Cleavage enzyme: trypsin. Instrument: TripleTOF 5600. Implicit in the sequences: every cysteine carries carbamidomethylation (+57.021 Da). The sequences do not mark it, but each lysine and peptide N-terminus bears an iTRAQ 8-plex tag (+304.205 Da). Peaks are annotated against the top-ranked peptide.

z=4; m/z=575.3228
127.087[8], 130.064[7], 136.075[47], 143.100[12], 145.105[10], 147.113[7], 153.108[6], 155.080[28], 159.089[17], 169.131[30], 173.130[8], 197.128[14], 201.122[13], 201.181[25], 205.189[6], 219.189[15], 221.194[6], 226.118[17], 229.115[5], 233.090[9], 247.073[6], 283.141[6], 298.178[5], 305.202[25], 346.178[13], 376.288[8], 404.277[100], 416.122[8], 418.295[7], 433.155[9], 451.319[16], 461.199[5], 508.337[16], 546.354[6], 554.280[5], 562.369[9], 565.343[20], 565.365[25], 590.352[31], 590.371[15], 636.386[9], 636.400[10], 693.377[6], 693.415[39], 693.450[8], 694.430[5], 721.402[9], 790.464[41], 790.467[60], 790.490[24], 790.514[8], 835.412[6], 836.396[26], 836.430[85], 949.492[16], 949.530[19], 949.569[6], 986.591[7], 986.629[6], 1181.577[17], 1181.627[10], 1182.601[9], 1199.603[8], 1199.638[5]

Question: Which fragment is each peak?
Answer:
451.319	y1
508.337	y2
565.365	y3
636.400	y4
693.415	y5
790.467	y6
986.591	y8
404.277	b1
590.352	b2
721.402	b3
836.430	b4
949.530	b5
1199.603	b7
1181.577	b7-H2O
376.288	a1
562.369	a2
127.087	internal-PG-CO
155.080	internal-PG
169.131	internal-PV-CO
173.130	internal-SI-CO
197.128	internal-PV
201.122	internal-SI
226.118	internal-PGA
247.073	internal-MD
283.141	internal-PGAG
433.155	internal-WMD
136.075	imm. Y
159.089	imm. W

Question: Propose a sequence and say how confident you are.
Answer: VWMDLYSIPVPGAGGK (confident, 99%)

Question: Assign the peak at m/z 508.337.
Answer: m/z 508.337 represents y2, namely the last 2 residues (GK), charge 1+.

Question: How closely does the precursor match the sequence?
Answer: Against the calculated m/z of 575.3249, the error is -3.6 ppm.